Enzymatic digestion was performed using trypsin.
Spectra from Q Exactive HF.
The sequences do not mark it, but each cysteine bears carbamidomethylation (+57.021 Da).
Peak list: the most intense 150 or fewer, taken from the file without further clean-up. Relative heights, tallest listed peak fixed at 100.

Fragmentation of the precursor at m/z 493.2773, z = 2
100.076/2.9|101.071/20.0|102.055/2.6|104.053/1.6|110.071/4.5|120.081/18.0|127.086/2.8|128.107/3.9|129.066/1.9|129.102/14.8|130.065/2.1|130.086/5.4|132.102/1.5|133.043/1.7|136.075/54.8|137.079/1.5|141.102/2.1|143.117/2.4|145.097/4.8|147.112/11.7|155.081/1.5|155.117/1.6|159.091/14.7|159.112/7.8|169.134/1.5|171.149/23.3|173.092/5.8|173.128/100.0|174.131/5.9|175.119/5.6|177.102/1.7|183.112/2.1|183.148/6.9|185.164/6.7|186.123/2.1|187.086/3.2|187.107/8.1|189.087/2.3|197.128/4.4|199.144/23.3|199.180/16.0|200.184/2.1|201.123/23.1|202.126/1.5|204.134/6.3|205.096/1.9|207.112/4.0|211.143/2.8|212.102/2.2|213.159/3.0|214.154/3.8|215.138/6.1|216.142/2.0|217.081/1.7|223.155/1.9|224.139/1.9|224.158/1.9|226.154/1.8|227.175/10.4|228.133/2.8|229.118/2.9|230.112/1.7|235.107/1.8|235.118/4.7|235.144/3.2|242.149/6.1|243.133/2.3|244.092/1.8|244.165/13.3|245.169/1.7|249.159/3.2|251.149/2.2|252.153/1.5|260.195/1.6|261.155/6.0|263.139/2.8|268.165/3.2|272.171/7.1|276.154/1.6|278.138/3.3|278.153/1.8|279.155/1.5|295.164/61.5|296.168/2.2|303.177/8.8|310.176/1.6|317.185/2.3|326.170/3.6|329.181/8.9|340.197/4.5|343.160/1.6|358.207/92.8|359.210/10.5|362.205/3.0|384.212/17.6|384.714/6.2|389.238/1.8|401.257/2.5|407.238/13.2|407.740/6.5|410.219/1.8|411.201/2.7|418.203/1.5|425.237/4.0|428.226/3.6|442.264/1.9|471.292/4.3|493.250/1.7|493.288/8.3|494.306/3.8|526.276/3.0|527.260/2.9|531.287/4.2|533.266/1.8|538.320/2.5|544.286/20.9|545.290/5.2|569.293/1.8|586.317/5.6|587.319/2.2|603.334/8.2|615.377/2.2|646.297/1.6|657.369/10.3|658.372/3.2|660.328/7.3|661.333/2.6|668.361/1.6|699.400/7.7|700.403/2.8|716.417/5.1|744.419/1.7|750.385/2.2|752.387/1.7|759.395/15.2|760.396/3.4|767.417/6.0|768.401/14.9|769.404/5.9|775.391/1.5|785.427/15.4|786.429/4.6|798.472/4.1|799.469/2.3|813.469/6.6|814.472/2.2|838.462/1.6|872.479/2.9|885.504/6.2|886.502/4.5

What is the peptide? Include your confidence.
TVQLWPGGK
Match confidence: 0.99

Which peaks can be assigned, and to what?
173.13,a2
358.21,y4
201.12,b2
544.29,y5
101.07,imm Q
785.43,y7
768.40,y7-NH3
129.10,y1-H2O
159.09,imm W
147.11,y1
359.21,y4 isotope
657.37,y6
329.18,b3
187.11,y2-NH3
204.13,y2
261.16,y3
769.40,y7-NH3 isotope
174.13,a2 isotope
130.09,y1-NH3
545.29,y5 isotope
786.43,y7 isotope
340.20,y4-H2O
425.24,b4-NH3
428.23,int QLW
658.37,y6 isotope
527.26,y5-NH3
212.10,int PGG
183.11,b2-H2O
186.12,y2-H2O
442.26,b4
202.13,b2 isotope

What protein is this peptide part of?
Metalloendopeptidase (LOC116308605, A0A6P8J4F4, Actinia tenebrosa), residues 38 to 46.

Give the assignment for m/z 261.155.
Identity of m/z 261.155: y3 - the last 3 residues (GGK), charge 1+.